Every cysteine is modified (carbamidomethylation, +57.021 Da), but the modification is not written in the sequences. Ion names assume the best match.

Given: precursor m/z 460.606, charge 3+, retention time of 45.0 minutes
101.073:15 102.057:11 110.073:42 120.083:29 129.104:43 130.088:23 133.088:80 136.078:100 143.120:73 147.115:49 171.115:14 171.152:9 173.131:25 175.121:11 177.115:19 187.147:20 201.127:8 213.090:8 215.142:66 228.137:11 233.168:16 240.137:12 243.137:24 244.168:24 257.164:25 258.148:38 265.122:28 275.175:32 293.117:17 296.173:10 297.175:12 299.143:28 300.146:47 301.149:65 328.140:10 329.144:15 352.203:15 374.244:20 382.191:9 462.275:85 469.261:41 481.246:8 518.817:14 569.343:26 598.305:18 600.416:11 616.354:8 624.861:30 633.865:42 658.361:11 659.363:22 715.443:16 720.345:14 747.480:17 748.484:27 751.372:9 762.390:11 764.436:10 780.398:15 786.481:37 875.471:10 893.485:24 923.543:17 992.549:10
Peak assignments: 147.115: y1, 275.175: y2, 374.244: y3, 244.168: y4(2+), 600.416: y5, 715.443: y6, 786.481: y7, 923.543: y8, 462.275: y8(2+), 518.817: y9(2+), 569.343: y10(2+), 633.865: y11(2+), 243.137: b2, 780.398: b7, 893.485: b8, 129.104: y1-H2O, 130.088: y1-NH3, 257.164: y2-H2O, 258.148: y2-NH3, 624.861: y11-H2O(2+), 762.390: b7-H2O, 875.471: b8-H2O, 215.142: a2, 228.137: int VQ, 352.203: int TLH, 481.246: int ETLH, 101.073: immonium Q, 102.057: immonium E, 110.073: immonium H
Sequence: IETLHADLLVQK
Confidence: 99%
Other possibilities: none
PTMs: none; Formula: C62H106N16O19; Theoretical neutral mass: 1378.7820 Da; Share of listed intensity explained: 48%; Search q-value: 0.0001; Organism: Carnobacterium maltaromaticum; Order not fixed by the main ion series: none

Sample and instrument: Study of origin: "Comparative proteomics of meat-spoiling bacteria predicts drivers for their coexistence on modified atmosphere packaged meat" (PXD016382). The sample: material: bacterial cells; medium: meat simulation medium; time: exponential growth phase. Proteins were cut into peptides with trypsin. The measurements used Q Exactive HF-X as the mass spectrometer and HCD for fragmentation.